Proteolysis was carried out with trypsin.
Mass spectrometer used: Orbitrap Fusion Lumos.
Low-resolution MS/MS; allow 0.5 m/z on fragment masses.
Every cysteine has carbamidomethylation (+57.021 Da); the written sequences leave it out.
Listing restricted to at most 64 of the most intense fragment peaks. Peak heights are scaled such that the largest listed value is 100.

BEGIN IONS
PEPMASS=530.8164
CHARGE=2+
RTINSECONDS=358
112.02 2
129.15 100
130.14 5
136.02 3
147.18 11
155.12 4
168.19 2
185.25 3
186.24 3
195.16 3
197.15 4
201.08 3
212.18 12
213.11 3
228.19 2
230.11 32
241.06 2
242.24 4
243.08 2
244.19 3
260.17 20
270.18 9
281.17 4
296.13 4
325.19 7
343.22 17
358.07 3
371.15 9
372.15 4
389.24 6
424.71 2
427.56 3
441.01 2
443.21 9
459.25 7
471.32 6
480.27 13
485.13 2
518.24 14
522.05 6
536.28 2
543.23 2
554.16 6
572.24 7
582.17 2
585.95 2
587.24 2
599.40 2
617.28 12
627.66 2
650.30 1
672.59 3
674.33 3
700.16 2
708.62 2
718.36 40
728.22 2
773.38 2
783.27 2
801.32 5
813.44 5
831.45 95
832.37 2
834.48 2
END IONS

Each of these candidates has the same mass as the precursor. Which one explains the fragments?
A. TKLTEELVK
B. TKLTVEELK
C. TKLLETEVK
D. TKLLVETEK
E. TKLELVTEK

Answer: B

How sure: 0.99
Peaks accounted for: y1-H2O (129.15); y7 (831.45); y6 (718.36); b2 (230.11); y2 (260.17); b3 (343.22); y4 (518.24); y8 2+ (480.27); b2-H2O (212.18); y5 (617.28); y1 (147.18); y3-H2O (371.15); b3-H2O (325.19); y3 (389.24); b7 (801.32); y7-H2O (813.44); y2-H2O (242.24); b5 (543.23); y7 M+1 (832.37)